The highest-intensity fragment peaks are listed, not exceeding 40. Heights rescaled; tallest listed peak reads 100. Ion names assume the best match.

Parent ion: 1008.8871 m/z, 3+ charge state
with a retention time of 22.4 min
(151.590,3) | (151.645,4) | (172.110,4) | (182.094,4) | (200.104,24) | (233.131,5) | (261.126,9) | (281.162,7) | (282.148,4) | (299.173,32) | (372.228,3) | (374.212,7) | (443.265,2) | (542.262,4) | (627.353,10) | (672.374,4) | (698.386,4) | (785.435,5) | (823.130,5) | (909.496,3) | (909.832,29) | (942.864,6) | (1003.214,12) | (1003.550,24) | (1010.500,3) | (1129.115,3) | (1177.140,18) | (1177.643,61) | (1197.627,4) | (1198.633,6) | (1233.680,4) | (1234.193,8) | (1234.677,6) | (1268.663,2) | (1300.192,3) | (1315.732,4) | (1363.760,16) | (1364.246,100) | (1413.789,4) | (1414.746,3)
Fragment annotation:
  299.17 b3
  1003.55 precursor-NH3+++ M+1
  200.10 b2
  1177.14 y24++
  1363.76 y27++
  1003.21 precursor-NH3+++
  627.35 y7
  281.16 b3-H2O
  374.21 internal-PYL
  1198.63 y13 M+1
  172.11 a2
  282.15 b3-NH3
  1197.63 y13
  672.37 b6
  1233.68 y25++
  182.09 b2-H2O
  542.26 b5-NH3
  698.39 y8
  372.23 y4
  909.50 y27+++
  1268.66 y14
  443.27 y5
Interpretation: QAVPYLPLEAVRPGHKAPETTAAPSAGPAK
Certainty: 90%
Precursor mass error: +6.7 ppm | Bonds covered: 10 of 29 | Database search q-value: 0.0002 | Precursor neutral mass: 3023.639 Da

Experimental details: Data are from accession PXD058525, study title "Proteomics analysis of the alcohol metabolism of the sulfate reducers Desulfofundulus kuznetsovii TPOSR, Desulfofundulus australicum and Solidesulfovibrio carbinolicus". Recorded for this sample: material: cells; genotype: wild type; treatment: electron donor: ethanol; dose: 20 mM; medium: sulfate basal medium with cobalt and vitamin B12; time: mid-exponential phase. Proteolytic enzyme: trypsin. Instrument used: Orbitrap Exploris 480. Fragmentation used: HCD.